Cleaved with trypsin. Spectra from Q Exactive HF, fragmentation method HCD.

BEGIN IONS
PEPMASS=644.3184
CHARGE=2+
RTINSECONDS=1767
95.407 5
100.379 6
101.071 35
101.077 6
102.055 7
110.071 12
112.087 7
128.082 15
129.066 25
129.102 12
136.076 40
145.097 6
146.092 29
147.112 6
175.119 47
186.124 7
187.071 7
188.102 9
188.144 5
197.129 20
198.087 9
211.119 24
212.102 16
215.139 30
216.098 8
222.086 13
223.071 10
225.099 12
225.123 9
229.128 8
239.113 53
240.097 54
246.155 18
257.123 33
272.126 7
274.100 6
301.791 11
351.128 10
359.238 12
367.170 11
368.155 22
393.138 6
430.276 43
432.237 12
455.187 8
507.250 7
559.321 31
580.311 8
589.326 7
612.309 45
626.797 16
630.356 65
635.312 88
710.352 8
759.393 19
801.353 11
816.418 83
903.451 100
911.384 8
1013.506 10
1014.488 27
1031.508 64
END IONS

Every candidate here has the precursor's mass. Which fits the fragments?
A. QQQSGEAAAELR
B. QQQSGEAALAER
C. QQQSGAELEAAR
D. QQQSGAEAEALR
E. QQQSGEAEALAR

Chosen: E (QQQSGEAEALAR). Count the b and y ions that match: 8 for A, 8 for B, 8 for C, 8 for D and 11 for E.

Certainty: 99%
Ions assigned: 101.07 is a1, 102.06 is imm E, 112.09 is imm R-NH3, 175.12 is y1, 187.07 is GE internal, 188.10 is QS-CO internal, 198.09 is QS-H2O internal, 216.10 is QS internal, 229.13 is a2, 239.11 is b2-H2O, 240.10 is b2-NH3, 246.16 is y2, 257.12 is b2, 274.10 is SGE internal, 359.24 is y3, 367.17 is b3-H2O, 368.16 is b3-NH3, 430.28 is y4, 455.19 is b4-NH3, 507.25 is y10-H2O++, 559.32 is y5, 630.36 is y6, 635.31 is p-H2O++, 759.39 is y7, 816.42 is y8, 903.45 is y9, 911.38 is b9-H2O, 1013.51 is y10-H2O, 1014.49 is y10-NH3, 1031.51 is y10